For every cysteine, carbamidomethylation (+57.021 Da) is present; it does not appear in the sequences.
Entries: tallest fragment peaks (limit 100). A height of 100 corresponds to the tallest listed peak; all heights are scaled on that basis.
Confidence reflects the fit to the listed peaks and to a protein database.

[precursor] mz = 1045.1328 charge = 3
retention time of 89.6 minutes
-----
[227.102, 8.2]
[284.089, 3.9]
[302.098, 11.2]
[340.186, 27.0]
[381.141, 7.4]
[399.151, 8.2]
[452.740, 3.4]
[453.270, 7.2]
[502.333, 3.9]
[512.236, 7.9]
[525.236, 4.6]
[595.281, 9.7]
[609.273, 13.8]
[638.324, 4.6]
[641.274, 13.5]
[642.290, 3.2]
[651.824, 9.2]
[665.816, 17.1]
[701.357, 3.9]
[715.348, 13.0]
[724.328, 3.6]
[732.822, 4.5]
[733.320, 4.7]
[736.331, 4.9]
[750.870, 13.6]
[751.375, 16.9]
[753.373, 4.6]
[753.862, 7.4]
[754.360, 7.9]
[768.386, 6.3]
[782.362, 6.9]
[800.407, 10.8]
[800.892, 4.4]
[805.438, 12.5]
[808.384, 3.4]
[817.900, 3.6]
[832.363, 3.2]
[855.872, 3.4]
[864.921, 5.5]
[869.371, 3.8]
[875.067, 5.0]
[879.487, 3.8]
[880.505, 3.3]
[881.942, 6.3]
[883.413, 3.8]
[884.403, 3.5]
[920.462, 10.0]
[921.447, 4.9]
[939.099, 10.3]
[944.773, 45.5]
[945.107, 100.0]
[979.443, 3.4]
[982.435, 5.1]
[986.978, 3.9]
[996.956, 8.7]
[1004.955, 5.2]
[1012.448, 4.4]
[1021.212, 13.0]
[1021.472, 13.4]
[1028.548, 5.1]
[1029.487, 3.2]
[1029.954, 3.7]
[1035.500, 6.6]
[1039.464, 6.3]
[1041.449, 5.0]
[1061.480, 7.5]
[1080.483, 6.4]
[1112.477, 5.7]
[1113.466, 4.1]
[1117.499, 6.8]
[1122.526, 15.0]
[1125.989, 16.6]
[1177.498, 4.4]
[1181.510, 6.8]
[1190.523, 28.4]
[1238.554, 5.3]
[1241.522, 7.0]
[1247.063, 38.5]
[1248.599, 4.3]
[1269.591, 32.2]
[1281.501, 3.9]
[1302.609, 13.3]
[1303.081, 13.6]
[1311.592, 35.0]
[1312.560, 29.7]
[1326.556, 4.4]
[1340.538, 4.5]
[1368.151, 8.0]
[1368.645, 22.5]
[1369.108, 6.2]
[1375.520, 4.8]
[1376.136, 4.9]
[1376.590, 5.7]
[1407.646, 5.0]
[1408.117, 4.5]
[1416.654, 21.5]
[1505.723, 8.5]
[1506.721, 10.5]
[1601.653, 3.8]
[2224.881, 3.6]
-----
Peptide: DGEPIEIEEEDDEKHVFSDDSSELTIR - very high, 99%
Formula: C131H201N33O56
Calculated monoisotopic mass: 3132.3895 Da
Precursor mass error: -4.1 ppm
Explained intensity: 60%
Bond coverage: 17 of 26
Observed mass: 3132.377 Da
Residues whose order the peaks leave open: D1-E3, E13-K14, S21-E23, L24-R27
Assigned peaks:
227.102 internal EP
284.089 b3-H2O
302.098 b3
340.186 internal EPI
381.141 b4-H2O
399.151 b4
453.270 internal PIEI
502.333 y4
512.236 b5
641.274 b6
753.373 y13++
754.360 b7
805.438 y7
881.942 y15++
883.413 b8
920.462 y8
944.773 y24+++
945.107 y24+++ 13C
996.956 y17++
1012.448 b9
1035.500 y9
1039.464 prec-NH3+++
1041.449 b18-NH3++
1061.480 y18++
1117.499 y19-NH3++
1122.526 y10
1125.989 y19++
1181.510 y20-H2O++
1190.523 y20++
1238.554 y21-NH3++
1247.063 y21++
1269.591 y11
1303.081 y22-NH3++
1311.592 y22++
1368.645 y12
1407.646 y24-H2O++
1408.117 y24-NH3++
1416.654 y24++
1505.723 y13
1506.721 y13 13C

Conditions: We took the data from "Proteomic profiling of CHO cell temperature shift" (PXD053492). Species sampled: Cricetulus griseus. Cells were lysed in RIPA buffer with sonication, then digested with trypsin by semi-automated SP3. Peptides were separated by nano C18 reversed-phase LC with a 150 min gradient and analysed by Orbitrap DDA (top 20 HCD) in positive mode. Conditions of this sample: strain: CHO-K1 (monoclonal antibody producing); material: cells; medium: SFM-II; treatment: 37 °C (no shift). Protein digestion was performed with trypsin. Instrument used: Orbitrap Eclipse. Fragmentation used: HCD.